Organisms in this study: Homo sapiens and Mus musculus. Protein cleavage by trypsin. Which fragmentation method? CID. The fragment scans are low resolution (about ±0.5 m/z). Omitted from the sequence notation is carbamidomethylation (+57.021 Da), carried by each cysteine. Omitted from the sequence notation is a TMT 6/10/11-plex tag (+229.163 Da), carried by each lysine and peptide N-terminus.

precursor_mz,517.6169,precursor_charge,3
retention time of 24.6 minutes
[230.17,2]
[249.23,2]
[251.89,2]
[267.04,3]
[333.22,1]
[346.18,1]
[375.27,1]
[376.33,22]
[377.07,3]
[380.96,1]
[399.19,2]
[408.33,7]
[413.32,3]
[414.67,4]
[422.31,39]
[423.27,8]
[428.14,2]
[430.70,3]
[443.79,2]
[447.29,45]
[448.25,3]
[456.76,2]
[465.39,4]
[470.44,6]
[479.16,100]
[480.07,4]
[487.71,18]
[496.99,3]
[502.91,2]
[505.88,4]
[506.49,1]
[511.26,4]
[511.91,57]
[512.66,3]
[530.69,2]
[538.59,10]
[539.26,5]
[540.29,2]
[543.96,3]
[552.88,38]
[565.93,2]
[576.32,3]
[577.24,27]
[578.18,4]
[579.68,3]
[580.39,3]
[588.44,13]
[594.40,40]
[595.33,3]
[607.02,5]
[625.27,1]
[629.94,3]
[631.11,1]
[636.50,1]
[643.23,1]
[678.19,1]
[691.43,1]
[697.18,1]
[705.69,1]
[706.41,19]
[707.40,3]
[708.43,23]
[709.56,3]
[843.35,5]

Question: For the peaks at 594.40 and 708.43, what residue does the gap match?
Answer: Delta = 114.03; match: asparagine (N) (residue mass 114.04).

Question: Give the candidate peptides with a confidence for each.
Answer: FAEEHNFAK (prob. 99%)

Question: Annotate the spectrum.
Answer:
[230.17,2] [?]
[249.23,2] [?]
[251.89,2] [?]
[267.04,3] [?]
[333.22,1] [?]
[346.18,1] [?]
[375.27,1] [?]
[376.33,22] [y1]
[377.07,3] [?]
[380.96,1] [?]
[399.19,2] [?]
[408.33,7] [?]
[413.32,3] [?]
[414.67,4] [?]
[422.31,39] [b5 2+]
[423.27,8] [?]
[428.14,2] [?]
[430.70,3] [?]
[443.79,2] [?]
[447.29,45] [y2]
[448.25,3] [?]
[456.76,2] [?]
[465.39,4] [?]
[470.44,6] [?]
[479.16,100] [b6 2+]
[480.07,4] [?]
[487.71,18] [y6 2+]
[496.99,3] [?]
[502.91,2] [?]
[505.88,4] [?]
[506.49,1] [?]
[511.26,4] [?]
[511.91,57] [prec-H2O 3+]
[512.66,3] [?]
[530.69,2] [?]
[538.59,10] [?]
[539.26,5] [?]
[540.29,2] [?]
[543.96,3] [?]
[552.88,38] [?]
[565.93,2] [?]
[576.32,3] [?]
[577.24,27] [b3]
[578.18,4] [b3 isotope]
[579.68,3] [?]
[580.39,3] [?]
[588.44,13] [b8 2+]
[594.40,40] [y3]
[595.33,3] [y3 isotope]
[607.02,5] [?]
[625.27,1] [?]
[629.94,3] [?]
[631.11,1] [?]
[636.50,1] [?]
[643.23,1] [?]
[678.19,1] [?]
[691.43,1] [?]
[697.18,1] [?]
[705.69,1] [?]
[706.41,19] [b4]
[707.40,3] [b4 isotope]
[708.43,23] [y4]
[709.56,3] [y4 isotope]
[843.35,5] [b5]

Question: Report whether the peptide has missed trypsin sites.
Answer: It has none.